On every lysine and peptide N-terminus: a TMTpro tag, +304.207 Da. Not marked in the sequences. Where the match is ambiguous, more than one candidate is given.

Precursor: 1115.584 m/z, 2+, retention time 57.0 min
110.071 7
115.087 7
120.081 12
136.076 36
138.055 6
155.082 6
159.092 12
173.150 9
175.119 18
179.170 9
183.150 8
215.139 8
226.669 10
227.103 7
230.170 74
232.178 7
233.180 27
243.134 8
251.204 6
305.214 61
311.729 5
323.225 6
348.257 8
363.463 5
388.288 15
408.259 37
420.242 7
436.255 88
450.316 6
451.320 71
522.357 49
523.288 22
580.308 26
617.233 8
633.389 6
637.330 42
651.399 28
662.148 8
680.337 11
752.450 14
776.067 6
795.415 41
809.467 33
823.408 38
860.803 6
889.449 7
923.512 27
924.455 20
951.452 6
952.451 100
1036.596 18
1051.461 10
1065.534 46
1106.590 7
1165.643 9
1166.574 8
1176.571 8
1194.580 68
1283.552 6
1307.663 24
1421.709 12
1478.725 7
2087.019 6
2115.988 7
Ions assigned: 451.320 is y1 +K | 522.357 is y2 +A | 651.399 is y3 +E | 752.450 is y4 +T | 809.467 is y5 +G | 923.512 is y6 +N | 1036.596 is y7 +L | 1165.643 is y8 +E | 436.255 is b1 +M | 523.288 is b2 +S | 580.308 is b3 +G | 637.330 is b4 +G | 823.408 is b5 +W | 952.451 is b6 +E | 1065.534 is b7 +L | 1194.580 is b8 +E | 1307.663 is b9 +L | 1421.709 is b10 +N | 1478.725 is b11 +G | 633.389 is y3-H2O | 889.449 is y14-NH3++ | 1176.571 is b8-H2O | 408.259 is a1 | 795.415 is a5 | 924.455 is a6 | 1106.590 is parent-H2O++ | 215.139 is internal EL-CO | 243.134 is internal EL | 159.092 is immonium W | 305.214 is cleaved tag
Proposed peptides:
  MSGGWELELNGTEAK, probability 0.99
Elemental formula: C85[13C]14H158N20[15N]4O31S
Share of listed intensity explained: 71%
Bond coverage: 14 of 14
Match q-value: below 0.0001
Measured neutral mass: 2229.153 Da
Stretches of unproven order: none

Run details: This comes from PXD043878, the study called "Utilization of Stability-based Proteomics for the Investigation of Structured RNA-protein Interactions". The sample was taken from Homo sapiens. Recorded for this sample: strain: LNCaP; material: nuclear lysate. The digesting enzyme was trypsin. Instrument = Orbitrap Exploris 480; fragmentation = HCD.